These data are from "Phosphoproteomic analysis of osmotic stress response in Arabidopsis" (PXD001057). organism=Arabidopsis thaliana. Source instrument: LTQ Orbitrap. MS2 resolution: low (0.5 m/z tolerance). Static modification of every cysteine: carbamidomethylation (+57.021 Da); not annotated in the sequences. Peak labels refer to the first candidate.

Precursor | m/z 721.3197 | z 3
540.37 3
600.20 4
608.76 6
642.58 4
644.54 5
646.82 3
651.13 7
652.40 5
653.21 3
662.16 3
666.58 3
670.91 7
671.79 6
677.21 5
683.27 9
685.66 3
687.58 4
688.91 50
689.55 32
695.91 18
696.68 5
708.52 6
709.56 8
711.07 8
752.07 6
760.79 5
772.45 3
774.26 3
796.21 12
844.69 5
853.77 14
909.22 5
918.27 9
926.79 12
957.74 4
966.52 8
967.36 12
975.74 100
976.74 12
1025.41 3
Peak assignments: y4 (540.37); y10^2+ (608.76); y11^2+ (652.40); y12^2+ (695.91); y14^2+ (796.21); y16^2+ (918.27); y17^2+ (975.74); b7 (772.45); y12-H3PO4^2+ (646.82); y17-H3PO4^2+ (926.79); p-H3PO4^3+ (688.91)
Possible sequences:
* LVDEDAESSGRQS[Phospho]PATYTR, probability 0.95
PTMs: phosphorylation on S13
Calculated monoisotopic mass: 2160.9325 Da
Share of listed intensity explained: 52%